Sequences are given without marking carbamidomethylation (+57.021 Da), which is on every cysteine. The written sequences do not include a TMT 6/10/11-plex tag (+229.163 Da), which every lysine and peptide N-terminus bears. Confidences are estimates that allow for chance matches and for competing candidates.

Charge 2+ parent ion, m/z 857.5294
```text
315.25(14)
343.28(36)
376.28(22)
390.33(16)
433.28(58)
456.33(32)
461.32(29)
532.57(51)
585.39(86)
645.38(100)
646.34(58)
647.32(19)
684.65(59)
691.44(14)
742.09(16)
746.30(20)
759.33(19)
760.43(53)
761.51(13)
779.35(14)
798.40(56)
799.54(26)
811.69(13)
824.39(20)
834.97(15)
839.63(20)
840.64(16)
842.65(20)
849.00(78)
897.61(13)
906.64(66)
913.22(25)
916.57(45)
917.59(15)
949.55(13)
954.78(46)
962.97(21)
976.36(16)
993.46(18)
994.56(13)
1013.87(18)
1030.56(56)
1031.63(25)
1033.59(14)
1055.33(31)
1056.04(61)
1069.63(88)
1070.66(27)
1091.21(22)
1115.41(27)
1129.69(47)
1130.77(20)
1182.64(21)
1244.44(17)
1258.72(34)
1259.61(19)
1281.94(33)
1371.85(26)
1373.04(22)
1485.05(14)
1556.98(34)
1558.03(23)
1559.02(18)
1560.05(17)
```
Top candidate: LIEVNGVDLVGK
Probability correct: 0.99
Close rivals: none close
PTMs: only the fixed ones
Formula: C72[13C]8H138N16[15N]2O22
Theoretical neutral mass: 1713.0442 Da
Backbone bonds with an ion: 10 of 11
Neutral mass: 1713.044 Da
Peak assignments:
315.25	a1
343.28	b1
376.28	y1
433.28	y2
456.33	b2
532.57	y3
585.39	b3
645.38	y4
684.65	b4
760.43	y5
761.51	y5 isotope
798.40	b5
799.54	b5 isotope
849.00	precursor-H2O(2+)
916.57	y7
917.59	y7 isotope
1030.56	y8
1031.63	y8 isotope
1069.63	b8
1070.66	b8 isotope
1129.69	y9
1130.77	y9 isotope
1182.64	b9
1258.72	y10
1259.61	y10 isotope
1371.85	y11
1373.04	y11 isotope

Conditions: Species: Homo sapiens. The sample: material: cells (streptavidin-enriched proximity-labeled proteins); genotype: doxycycline-inducible AT1R-APEX overexpression; extract: biotin-streptavidin enrichment; method: TMT multiplexed labeling, Orbitrap. enzyme=trypsin. For these spectra the fragmentation method was CID. MS2 resolution: low (0.5 m/z tolerance).